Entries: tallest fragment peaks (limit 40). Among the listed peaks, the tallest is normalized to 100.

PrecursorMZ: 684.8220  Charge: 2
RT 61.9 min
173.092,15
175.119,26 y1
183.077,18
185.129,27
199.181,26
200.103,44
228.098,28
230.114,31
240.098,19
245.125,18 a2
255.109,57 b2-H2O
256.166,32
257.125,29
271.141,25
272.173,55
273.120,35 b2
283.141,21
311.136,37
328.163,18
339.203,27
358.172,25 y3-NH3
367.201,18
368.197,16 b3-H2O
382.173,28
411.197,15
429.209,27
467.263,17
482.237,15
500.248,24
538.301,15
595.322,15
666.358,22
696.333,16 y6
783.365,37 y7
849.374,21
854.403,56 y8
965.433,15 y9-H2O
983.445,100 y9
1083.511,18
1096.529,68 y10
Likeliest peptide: [Carbamidomethyl]-NTIEASFSSAER [65%]

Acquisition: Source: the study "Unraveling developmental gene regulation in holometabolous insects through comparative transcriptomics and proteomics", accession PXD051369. Sample species: Bombyx mori. Sample conditions: material: whole animal; time: egg, freshly laid (white); stage: egg. Peptides were produced with trypsin as the protease. Acquired on Orbitrap Exploris 480 with HCD.